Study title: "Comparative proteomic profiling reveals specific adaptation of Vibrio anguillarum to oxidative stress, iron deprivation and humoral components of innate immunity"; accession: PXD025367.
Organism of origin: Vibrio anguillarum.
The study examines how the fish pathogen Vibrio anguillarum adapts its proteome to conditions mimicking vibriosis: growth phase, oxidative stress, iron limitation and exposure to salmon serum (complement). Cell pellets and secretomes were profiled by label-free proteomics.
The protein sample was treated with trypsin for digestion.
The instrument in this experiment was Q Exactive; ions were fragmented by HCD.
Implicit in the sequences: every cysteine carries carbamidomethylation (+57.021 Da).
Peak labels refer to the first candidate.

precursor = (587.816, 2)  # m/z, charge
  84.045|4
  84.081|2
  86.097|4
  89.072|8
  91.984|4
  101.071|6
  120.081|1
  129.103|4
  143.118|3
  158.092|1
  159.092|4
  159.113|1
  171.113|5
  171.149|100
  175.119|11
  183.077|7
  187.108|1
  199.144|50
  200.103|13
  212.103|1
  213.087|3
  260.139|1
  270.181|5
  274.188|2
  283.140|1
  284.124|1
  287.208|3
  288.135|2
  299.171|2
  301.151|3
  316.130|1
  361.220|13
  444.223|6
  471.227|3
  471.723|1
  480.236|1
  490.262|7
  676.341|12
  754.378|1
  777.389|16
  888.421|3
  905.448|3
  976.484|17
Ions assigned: y1 = 175.119 | y2 = 274.188 | y3 = 361.220 | y4 = 490.262 | y5 = 676.341 | y6 = 777.389 | y7 = 905.448 | y8 = 976.484 | b2 = 199.144 | b3 = 270.181 | y1-17 = 158.092 | y7-17 = 888.421 | y7-18(2+) = 444.223 | y8-17(2+) = 480.236 | a2 = 171.149 | int(VA-28) = 143.118 | int(SV-28) = 159.113 | int(VA) = 171.113 | int(SV) = 187.108 | int(AQ) = 200.103 | int(TW-28) = 260.139 | int(AQT-18) = 283.140 | int(TW) = 288.135 | int(VAQ) = 299.171 | int(AQT) = 301.151 | int(WE) = 316.130 | imm(E-18) = 84.045 | imm(Q) = 101.071 | imm(W) = 159.092
Possible sequences:
  VVAQTWESVR, 0.99
Modifications: none; Chemical formula: C52H83N15O16; Monoisotopic mass: 1173.6142 Da; Cleavages seen: 8 of 9; Source protein: L-ectoine synthase (ectC, A0ABD4QUU1); Protein positions: 16-25; Species: Vibrio anguillarum; Order not shown by the fragments: none